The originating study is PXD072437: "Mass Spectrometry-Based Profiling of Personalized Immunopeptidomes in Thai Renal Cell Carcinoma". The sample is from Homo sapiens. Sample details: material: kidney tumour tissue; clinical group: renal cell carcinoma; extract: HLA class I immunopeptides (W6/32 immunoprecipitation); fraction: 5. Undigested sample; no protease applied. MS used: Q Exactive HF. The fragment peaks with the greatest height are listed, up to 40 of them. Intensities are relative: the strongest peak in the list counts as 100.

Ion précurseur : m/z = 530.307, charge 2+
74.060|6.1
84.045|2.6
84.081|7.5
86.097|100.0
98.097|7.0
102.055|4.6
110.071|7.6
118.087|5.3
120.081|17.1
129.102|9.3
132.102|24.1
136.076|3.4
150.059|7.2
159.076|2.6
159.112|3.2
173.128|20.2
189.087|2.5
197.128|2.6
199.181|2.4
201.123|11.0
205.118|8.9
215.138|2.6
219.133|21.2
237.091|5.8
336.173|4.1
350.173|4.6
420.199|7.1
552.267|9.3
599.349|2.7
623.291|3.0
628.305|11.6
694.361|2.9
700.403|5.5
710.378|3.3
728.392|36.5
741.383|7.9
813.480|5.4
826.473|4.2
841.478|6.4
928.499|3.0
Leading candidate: ERVLTEISL (confidence 95%)
Mods: none
Theoretical neutral mass: 1058.5972 Da
From protein: Dymeclin (DYM, Q7RTS9)
Protein's organism: Homo sapiens
Order not fixed by the main ion series: E1-T5
Peak labels:
y1 132.102
y2 219.133
b5 599.349
b6 728.392
b7 841.478
b8 928.499
y2-H2O 201.123
b6-H2O 710.378
a1 102.055
a7 813.480
internal LT-H2O 197.128
internal LT 215.138
imm T 74.060
imm E-H2O 84.045
imm L/I 86.097